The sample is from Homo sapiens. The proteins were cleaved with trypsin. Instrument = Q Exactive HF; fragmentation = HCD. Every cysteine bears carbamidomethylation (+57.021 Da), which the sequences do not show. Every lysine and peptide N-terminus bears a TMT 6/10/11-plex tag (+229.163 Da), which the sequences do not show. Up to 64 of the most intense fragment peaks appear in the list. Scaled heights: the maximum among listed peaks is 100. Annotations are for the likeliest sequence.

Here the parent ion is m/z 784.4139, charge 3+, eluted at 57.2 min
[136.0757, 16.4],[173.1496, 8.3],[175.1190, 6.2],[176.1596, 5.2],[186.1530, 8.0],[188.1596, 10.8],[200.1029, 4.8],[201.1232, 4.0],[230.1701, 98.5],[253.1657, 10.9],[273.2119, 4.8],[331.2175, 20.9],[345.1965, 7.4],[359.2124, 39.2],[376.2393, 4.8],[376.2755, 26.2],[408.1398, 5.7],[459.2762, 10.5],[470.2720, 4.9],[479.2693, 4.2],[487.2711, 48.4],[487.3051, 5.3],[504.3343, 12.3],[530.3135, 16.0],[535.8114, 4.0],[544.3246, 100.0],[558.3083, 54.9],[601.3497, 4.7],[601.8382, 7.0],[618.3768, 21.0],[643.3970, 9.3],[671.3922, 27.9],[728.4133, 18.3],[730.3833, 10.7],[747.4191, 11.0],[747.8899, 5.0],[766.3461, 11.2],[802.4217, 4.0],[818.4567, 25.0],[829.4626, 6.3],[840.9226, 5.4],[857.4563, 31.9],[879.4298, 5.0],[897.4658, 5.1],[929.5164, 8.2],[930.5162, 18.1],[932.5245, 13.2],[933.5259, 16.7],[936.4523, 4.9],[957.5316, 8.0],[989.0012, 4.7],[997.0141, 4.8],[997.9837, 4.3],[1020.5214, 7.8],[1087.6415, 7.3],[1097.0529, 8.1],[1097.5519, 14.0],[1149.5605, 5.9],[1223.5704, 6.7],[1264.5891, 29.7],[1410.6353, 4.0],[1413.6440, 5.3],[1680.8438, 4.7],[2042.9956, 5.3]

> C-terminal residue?
Lysine (K)

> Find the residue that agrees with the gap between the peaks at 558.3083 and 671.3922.
Measured gap 113.0839 versus residue mass 113.0841: a match to leucine or isoleucine (L/I).

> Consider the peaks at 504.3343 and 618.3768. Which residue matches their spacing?
For a gap of 114.0425, the match is asparagine (N), with residue mass 114.0429.

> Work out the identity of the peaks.
376.2755 (y1 +K), 504.3343 (y2 +Q), 618.3768 (y3 +N), 747.4191 (y4 +E), 818.4567 (y5 +A), 1087.6415 (y7 +LR), 544.3246 (y7^2+), 601.8382 (y8^2+ +D), 747.8899 (y10^2+ +YE), 1680.8438 (y12 +GE), 840.9226 (y12^2+), 897.4658 (y13^2+ +I), 997.0141 (y15^2+ +QA), 359.2124 (b1 +E), 487.2711 (b2 +Q), 558.3083 (b3 +A), 671.3922 (b4 +I), 728.4133 (b5 +G), 857.4563 (b6 +E), 1020.5214 (b7 +Y), 1149.5605 (b8 +E), 1264.5891 (b9 +D), 487.3051 (y2-NH3), 601.3497 (y3-NH3), 957.5316 (y6-NH3), 479.2693 (y6-NH3^2+), 535.8114 (y7-NH3^2+), 331.2175 (a1), 459.2762 (a2), 530.3135 (a3), 643.3970 (a4), 829.4626 (a6), 200.1029 (int QA), 408.1398 (int YED), 470.2720 (int LRAE), 136.0757 (immonium Y), 230.1701 (whole tag)

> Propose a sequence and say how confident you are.
1. EQAIGEYEDLRAENQK, 99%
Another precursor seems to contribute: DYEEIGPSICR/2 at m/z 784.39, with 175.1190 (y1), 766.3461 (b4), 802.4217 (y7), 879.4298 (b5), 936.4523 (b6), 1223.5704 (y10)